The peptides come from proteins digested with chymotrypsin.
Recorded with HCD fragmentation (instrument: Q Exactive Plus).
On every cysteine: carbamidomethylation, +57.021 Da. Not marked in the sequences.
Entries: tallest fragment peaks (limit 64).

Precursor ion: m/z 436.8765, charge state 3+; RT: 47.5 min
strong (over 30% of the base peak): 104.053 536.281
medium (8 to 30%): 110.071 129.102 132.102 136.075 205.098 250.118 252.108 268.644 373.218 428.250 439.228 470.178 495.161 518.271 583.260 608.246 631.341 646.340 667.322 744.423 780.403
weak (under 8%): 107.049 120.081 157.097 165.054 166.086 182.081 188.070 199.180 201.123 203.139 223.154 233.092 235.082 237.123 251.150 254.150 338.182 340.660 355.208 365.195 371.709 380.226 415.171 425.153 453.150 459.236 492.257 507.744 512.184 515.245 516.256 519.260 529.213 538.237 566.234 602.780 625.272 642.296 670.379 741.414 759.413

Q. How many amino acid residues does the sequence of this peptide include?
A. 10 amino acid residues.

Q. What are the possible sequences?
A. NYNHLMPTRY
Estimated confidence: very strong, 99%
Lower-ranked matches: n/a

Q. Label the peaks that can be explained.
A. {"Imm-M": 104.05, "Imm-H": 110.07, "Imm-Y": 136.08, "y1": 182.08, "internal-HL-CO": 223.15, "a2": 250.12, "internal-HL": 251.15, "internal-NH": 252.11, "y4²⁺": 268.64, "y2": 338.18, "internal-PTR": 355.21, "internal-NHL": 365.20, "internal-YNH": 415.17, "y3": 439.23, "y7²⁺": 459.24, "y8-NH3²⁺": 507.74, "b4-NH3": 512.18, "y8²⁺": 516.26, "y4-H2O": 518.27, "y4-NH3": 519.26, "b4": 529.21, "y4": 536.28, "b5-NH3": 625.27, "b5": 642.30, "y5": 667.32, "y6": 780.40}